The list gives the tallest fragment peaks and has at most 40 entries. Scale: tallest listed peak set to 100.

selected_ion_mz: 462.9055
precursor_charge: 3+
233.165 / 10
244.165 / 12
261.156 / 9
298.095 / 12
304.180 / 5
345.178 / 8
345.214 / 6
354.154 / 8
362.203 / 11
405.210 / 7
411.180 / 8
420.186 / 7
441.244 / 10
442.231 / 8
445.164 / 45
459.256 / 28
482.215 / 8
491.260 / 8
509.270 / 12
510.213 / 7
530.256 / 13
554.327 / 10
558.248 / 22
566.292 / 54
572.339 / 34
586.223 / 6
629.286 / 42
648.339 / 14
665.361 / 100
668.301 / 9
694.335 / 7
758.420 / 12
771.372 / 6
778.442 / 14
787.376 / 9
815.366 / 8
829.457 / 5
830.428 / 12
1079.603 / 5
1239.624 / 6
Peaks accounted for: 244.165 y2; 298.095 internal C(cam)H; 345.214 y3; 411.180 internal C(cam)HL; 441.244 y4-H2O; 442.231 y4-NH3; 445.164 b3; 459.256 y4; 482.215 internal C(cam)HLA; 530.256 a4; 554.327 y5-H2O; 558.248 b4; 572.339 y5; 629.286 b5; 758.420 y6; 815.366 b6; 829.457 y7; 1079.603 y9; 1239.624 y10
Interpretation: FC(cam)HLAWINTPK [almost certain, 99%]
Mods: carbamidomethylation on C2; Intensity explained: 48%; Bonds covered: 9 of 10; Protein match: Peroxiredoxin-1 (Prdx1, P35700); Termini: one end was not made by the enzyme

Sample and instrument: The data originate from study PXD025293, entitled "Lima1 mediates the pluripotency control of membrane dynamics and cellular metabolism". Sample organism: Mus musculus. Conditions of this sample: treatment: proximity-dependent biotinylation of Lima1 interactors; extract: anti-biotin antibody enrichment of biotinylated peptides. The sample was digested using trypsin. The instrument was timsTOF Pro. Fragments with a clear isotope pattern were recalculated as singly charged ions.